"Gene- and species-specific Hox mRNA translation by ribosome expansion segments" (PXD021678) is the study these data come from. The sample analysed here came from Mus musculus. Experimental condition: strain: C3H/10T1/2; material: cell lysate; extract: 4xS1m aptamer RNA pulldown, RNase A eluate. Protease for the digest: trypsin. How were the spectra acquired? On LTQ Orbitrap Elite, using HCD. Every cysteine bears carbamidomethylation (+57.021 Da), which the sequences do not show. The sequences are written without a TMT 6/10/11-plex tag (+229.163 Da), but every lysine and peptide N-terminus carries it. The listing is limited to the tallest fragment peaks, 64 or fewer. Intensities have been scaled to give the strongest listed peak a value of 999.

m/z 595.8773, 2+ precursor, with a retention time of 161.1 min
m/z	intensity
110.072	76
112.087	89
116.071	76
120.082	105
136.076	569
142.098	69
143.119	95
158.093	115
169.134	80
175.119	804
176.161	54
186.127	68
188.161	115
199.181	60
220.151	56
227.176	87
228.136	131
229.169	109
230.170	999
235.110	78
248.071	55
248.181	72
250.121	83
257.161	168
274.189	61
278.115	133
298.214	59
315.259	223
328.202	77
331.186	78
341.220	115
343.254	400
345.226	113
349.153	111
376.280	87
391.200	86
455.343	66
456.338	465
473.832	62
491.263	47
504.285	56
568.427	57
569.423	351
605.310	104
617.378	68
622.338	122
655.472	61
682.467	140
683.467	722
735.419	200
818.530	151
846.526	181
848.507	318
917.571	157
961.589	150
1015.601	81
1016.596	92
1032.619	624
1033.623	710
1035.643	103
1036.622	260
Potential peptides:
1. LLLNYAVR (99%)
Modified residues: only the fixed ones
Precursor error: +1.2 ppm
Intensity explained: 66%
Backbone bonds with an ion: 7 of 7
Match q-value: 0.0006
Residues whose order the peaks leave open: none
Assigned peaks:
- y1, 175.119
- y2, 274.189
- y3, 345.226
- y5, 622.338
- y6, 735.419
- y7, 848.507
- b1, 343.254
- b2, 456.338
- b3, 569.423
- b4, 683.467
- b5, 846.526
- b6, 917.571
- y1-17, 158.093
- y2-17, 257.161
- y3-17, 328.202
- y4-17, 491.263
- y5-17, 605.310
- a1, 315.259
- a4, 655.472
- internal LL-28, 199.181
- internal LL, 227.176
- internal LN, 228.136
- internal YA, 235.110
- internal NY-28, 250.121
- internal NY, 278.115
- internal LLN, 341.220
- internal NYA, 349.153
- internal LNY, 391.200
- internal LLNY, 504.285
- immonium R-17, 112.087
- immonium Y, 136.076
- tag ion, 230.170